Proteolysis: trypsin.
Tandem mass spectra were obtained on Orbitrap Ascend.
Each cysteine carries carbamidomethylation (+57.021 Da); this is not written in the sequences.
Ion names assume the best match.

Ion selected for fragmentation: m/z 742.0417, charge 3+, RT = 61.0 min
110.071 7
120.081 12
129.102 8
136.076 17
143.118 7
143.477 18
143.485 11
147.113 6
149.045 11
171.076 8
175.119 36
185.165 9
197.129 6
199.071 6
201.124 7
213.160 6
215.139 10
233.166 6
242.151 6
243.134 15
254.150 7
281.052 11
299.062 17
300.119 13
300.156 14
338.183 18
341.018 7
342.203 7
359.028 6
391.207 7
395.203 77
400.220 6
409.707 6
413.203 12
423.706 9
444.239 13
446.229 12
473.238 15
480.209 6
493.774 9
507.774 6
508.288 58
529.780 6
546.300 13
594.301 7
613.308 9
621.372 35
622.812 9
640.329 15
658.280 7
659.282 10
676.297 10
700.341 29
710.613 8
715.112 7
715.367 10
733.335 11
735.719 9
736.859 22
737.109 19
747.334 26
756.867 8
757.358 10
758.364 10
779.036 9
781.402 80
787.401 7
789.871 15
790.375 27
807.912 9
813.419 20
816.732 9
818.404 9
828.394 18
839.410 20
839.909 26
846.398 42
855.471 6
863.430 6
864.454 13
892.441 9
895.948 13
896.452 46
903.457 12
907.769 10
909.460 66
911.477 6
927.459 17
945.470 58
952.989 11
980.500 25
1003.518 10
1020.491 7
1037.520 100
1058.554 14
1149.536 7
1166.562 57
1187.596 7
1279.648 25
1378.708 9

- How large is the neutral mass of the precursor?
  Using (m/z − 1.00728) × 3, the mass is 2223.103 Da.

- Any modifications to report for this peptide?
  Yes, list oxidation on M6.

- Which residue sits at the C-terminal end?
  The residue is arginine (R).

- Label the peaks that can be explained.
  y1 +R (175.119), y2 +Y (338.183), y3 +G (395.203), y4 +I (508.288), y5 +I (621.372), y6 +C (781.402), y6^2+ (391.207), y7 +Q (909.460), y8 +A (980.500), y9 +G (1037.520), y10 +E (1166.562), y11 +L (1279.648), y11^2+ (640.329), y12 +V (1378.708), b4 (400.220), b6 +EM[Oxidation] (676.297), b7 +A (747.334), b8 +V (846.398), b9 +V (945.470), b10 +L (1058.554), b11 +E (1187.596), y7-NH3 (892.441), y9-NH3 (1020.491), y10-NH3 (1149.536), b3-H2O (254.150), b6-H2O (658.280), b8-H2O (828.394), b9-H2O (927.459), a8 (818.404), internal VL-CO (185.165), internal SI (201.124), internal VL (213.160), internal LE-CO (215.139), internal IQ (242.151), internal LE (243.134), internal LEG (300.156), internal VLE (342.203), imm(Y) (136.076)

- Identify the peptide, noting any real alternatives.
  - ASIQEM[Oxidation]AVVLEGAQCIIGYR: 99%

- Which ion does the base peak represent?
  The identity of the m/z 1037.520 peak is y9: the last 9 residues (GAQCIIGYR), charge 1+.

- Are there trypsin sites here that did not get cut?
  Zero missed sites.